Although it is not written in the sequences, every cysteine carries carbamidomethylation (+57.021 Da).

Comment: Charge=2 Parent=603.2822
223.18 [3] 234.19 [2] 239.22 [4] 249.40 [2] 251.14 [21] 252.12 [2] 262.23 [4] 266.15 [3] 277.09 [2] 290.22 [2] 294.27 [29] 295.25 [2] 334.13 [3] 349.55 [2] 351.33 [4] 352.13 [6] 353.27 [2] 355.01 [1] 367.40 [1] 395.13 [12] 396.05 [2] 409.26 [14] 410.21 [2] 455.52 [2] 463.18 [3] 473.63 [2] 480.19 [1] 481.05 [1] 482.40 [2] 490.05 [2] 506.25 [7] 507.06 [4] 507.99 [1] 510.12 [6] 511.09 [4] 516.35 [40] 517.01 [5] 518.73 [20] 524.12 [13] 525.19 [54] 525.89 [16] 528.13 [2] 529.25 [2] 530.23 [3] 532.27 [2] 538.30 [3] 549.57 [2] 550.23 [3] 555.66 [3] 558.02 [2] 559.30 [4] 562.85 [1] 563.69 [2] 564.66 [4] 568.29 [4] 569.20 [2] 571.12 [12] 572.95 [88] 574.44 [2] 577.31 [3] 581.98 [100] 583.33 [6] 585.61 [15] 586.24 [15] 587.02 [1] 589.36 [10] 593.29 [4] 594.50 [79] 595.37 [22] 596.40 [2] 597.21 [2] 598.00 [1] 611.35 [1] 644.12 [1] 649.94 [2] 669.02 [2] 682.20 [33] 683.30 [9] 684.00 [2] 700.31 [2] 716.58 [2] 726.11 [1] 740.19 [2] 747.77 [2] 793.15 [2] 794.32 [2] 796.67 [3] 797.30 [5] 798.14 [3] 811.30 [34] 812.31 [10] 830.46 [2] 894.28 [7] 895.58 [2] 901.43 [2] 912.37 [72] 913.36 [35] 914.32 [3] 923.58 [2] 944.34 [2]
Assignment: (+43.01)-LHTESGEFSR 0.85
Modifications: carbamylation on the N-terminus; Molecular formula: C50H76N16O19; Monoisotopic mass: 1204.5473 Da; Precursor mass error: +2.1 ppm; Share of listed intensity explained: 50%; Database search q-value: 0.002; Protein: Myosin-4 (Myh4, Q5SX39); Taxon: Mus musculus
Annotation: y_2 at 262.23, y_3 at 409.26, y_4 at 538.30, y_6 at 682.20, y_7 at 811.30, y_8 at 912.37, y_9 2+ at 525.19, b_2 at 294.27, b_3 at 395.13, b_4 at 524.12, b_7 at 797.30, b_8 at 944.34, y_5-H2O at 577.31, y_7-NH3 at 794.32, y_8-H2O at 894.28, b_4-H2O at 506.25, b_5-H2O at 593.29, a_2 at 266.15, b_9 2+ or y_9-H2O 2+ at 516.35, precursor-H2O 2+ at 594.50, b_3 iso1 at 396.05, y_3 iso1 at 410.21, y_6 iso1 at 683.30, b_7 iso1 at 798.14, y_7 iso1 at 812.31, y_8 iso1 at 913.36

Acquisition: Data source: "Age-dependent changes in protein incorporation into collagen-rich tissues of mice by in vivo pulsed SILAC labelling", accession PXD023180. The material is from Mus musculus. Sample details: treatment: pulsed SILAC heavy lysine diet. Protease used: trypsin. Which fragmentation method? CID. Fragment m/z values are accurate only to about 0.5.